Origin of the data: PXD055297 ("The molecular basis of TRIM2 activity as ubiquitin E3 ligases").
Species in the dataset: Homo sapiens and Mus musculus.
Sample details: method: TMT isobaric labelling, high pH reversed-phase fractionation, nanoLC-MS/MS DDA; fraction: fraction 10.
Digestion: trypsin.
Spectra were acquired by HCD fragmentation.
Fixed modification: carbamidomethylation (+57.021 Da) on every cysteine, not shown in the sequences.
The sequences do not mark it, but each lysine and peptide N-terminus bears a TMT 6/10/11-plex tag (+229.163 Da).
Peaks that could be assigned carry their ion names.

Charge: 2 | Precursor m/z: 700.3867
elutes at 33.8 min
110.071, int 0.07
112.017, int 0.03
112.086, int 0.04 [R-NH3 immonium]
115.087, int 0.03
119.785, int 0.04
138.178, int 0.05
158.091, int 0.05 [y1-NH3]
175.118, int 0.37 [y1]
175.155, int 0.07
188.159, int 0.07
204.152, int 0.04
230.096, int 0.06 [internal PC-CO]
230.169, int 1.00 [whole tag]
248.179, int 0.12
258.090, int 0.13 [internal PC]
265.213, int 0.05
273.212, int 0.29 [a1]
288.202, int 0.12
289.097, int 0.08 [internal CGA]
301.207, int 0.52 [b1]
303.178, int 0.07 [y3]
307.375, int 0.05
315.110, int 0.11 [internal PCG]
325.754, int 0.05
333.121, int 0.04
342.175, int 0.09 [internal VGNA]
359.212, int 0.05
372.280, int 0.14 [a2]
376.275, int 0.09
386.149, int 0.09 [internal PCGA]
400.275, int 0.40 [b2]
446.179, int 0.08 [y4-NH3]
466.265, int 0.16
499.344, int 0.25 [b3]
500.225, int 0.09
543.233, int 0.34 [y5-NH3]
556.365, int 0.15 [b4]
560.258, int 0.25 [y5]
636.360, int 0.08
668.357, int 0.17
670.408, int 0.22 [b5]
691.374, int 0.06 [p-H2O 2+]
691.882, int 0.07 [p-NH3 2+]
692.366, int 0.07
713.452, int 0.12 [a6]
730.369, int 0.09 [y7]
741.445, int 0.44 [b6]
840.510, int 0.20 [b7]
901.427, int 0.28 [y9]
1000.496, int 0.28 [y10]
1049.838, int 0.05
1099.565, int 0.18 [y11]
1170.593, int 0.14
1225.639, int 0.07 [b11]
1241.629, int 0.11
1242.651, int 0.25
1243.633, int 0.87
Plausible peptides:
- AVVGNAVPCGAR 0.99
Molecular formula: C56[13C]4H103N18[15N]O17S
Explained intensity: 69%
Taxon: Mus musculus
Order not shown by the fragments: P8-C9, G10-A11